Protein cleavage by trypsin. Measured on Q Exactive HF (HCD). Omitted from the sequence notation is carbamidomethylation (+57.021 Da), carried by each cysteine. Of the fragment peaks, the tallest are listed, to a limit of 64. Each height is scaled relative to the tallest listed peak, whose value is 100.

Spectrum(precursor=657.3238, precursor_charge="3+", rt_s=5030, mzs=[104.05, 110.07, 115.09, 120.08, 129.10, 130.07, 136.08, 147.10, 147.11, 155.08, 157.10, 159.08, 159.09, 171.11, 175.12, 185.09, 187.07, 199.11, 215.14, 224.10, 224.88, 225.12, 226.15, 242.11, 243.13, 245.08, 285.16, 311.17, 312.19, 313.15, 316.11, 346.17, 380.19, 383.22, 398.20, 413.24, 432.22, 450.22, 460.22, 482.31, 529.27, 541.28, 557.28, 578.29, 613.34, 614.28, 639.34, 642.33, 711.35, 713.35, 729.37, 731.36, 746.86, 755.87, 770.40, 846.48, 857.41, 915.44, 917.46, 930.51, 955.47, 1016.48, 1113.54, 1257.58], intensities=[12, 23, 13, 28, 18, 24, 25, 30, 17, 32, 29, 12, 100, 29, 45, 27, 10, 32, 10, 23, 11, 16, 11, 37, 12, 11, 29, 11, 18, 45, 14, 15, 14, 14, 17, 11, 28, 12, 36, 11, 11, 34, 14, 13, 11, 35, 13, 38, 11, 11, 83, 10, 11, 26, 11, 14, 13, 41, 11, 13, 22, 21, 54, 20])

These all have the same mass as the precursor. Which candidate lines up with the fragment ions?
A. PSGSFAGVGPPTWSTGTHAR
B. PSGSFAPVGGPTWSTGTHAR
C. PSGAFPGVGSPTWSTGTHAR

C, that is, PSGAFPGVGSPTWSTGTHAR. Per candidate, the matched b and y ions number 12 for A, 12 for B and 18 for C.

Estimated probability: 0.99
Annotated peaks: {"110.07": "H immonium", "120.08": "F immonium", "155.08": "PG internal", "157.10": "a2", "159.09": "W immonium", "171.11": "PT-CO internal", "175.12": "y1", "185.09": "b2", "199.11": "PT internal", "224.10": "b3-H2O", "242.11": "b3", "285.16": "a4", "311.17": "PGVG internal", "313.15": "b4", "383.22": "y3", "398.20": "PGVGS internal", "432.22": "a5", "460.22": "b5", "529.27": "a6", "541.28": "y5", "557.28": "b6", "614.28": "b7", "642.33": "y6", "711.35": "y7-H2O", "713.35": "b8", "729.37": "y7", "746.86": "y15-H2O^2+", "755.87": "y15^2+", "857.41": "b10", "915.44": "y8", "1016.48": "y9", "1113.54": "y10", "1257.58": "y12"}